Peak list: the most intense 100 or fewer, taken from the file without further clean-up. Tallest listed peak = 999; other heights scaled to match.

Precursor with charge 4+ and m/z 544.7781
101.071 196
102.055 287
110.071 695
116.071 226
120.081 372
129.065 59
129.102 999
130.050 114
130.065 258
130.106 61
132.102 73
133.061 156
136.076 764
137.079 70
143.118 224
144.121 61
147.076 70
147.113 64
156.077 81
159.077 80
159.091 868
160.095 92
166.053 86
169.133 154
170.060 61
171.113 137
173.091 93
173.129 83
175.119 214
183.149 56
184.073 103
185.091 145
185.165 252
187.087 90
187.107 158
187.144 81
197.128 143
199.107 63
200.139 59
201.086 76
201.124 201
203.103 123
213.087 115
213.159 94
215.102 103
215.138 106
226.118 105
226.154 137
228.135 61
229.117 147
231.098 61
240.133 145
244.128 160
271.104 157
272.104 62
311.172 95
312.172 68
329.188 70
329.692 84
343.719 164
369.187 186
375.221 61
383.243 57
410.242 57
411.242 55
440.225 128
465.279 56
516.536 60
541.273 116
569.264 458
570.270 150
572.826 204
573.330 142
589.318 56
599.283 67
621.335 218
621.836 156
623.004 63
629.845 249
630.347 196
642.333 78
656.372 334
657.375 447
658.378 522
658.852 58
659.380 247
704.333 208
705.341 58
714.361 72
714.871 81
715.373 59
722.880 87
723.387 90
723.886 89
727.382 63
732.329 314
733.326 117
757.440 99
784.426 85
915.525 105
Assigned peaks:
101.071 immonium Q
102.055 immonium E
136.076 immonium Y
137.079 immonium Y isotope
159.091 immonium W
160.095 immonium W isotope
175.119 y1
343.719 y5^2
369.187 b3
440.225 b4
465.279 y7^2
541.273 a5
569.264 b5
570.270 b5 isotope
572.826 y9^2
573.330 y9^2 isotope
621.335 y10-NH3^2
621.836 y10-NH3^2 isotope
629.845 y10^2
630.347 y10^2 isotope
704.333 a6
705.341 a6 isotope
722.880 y11^2
723.387 y11^2 isotope
723.886 y11^2 2nd isotope
732.329 b6
733.326 b6 isotope
784.426 y6-NH3
Peptide: RPDAEYWNSQKDLLERR (confidence 99%)
PTMs: none
Chemical formula: C94H146N30O30
Monoisotopic mass: 2175.0821 Da
Error: +0.5 ppm
Cleavages seen: 9 of 16
Protein: HLA class II histocompatibility antigen, DR beta 4 chain (HLA-DRB4, P13762)
Measured neutral mass: 2175.083 Da
Order not shown by the fragments: R1-D3, S9-Q10, K11-D12, L13-R16

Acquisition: The sample was prepared from Homo sapiens. Sample conditions: strain: EBV-transformed B-lymphoblastoid cell line; material: cells; medium: RPMI with 10% fetal calf serum; extract: HLA-DQ bound peptides, anti-DQ affinity purification and acid elution; method: nano-LC C18, Q Exactive data-dependent acquisition, positive mode. Fragmentation was carried out by HCD.